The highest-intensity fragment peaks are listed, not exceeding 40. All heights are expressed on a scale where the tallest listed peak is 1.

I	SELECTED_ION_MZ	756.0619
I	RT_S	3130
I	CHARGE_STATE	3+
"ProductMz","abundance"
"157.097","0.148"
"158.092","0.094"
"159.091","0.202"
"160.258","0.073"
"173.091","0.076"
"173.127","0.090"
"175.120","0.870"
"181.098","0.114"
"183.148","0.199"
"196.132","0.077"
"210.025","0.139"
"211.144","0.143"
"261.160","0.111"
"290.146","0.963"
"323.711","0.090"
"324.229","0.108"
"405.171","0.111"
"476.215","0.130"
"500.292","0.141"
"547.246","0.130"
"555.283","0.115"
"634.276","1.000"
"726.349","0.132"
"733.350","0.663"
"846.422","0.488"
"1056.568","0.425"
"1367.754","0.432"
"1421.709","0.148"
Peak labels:
y1: 175.120
y2: 290.146
y3: 405.171
y4: 476.215
y5: 547.246
y6: 634.276
y7: 733.350
y8: 846.422
y10: 1056.568
y13: 1367.754
b2: 157.097
y1-NH3: 158.092
int(LP-CO): 183.148
int(LP): 211.144
int(LPL): 324.229
W immonium: 159.091
Candidates:
1) GVNWASFHPTLPLIVSAADDR (confidence 99%)
Modified residues: none; Formula: C103H156N28O30; Precursor mass error: +4.3 ppm; Backbone bonds with an ion: 11 of 20; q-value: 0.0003; Neutral mass: 2265.164 Da

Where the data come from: Origin (species): Glycine max. Conditions of this sample: strain: Williams 82; material: stem; genotype: GmIFS2-YFP transgenic; treatment: Sclerotinia sclerotiorum infection; extract: anti-GFP co-immunoprecipitation. enzyme=trypsin. What were the spectra measured on? Q Exactive.